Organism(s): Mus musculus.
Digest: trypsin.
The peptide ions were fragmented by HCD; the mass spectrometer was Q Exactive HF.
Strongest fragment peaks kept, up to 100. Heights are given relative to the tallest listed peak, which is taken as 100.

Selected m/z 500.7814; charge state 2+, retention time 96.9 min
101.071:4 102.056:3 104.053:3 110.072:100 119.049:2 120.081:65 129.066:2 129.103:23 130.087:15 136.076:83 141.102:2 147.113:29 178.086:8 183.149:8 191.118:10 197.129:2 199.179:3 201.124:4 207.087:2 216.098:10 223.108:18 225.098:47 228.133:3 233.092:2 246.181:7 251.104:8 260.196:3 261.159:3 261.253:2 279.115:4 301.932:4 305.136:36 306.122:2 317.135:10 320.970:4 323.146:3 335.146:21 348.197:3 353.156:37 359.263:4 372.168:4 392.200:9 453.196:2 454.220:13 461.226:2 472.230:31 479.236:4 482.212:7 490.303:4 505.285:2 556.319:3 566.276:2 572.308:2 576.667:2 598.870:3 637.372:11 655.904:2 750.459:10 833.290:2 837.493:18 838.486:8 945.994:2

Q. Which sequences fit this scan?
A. YSLFMLVK (prob. 0.99)

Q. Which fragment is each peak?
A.
y1: 147.113
y2: 246.181
y3: 359.263
y4: 490.303
y5: 637.372
y6: 750.459
y7: 837.493
b2: 251.104
y1-H2O: 129.103
y1-NH3: 130.087
b2-H2O: 233.092
a2: 223.108
internal LFM: 392.200
internal SLFM: 479.236
internal LFML: 505.285
Imm-M: 104.053
Imm-F: 120.081
Imm-Y: 136.076

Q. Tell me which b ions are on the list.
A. b2.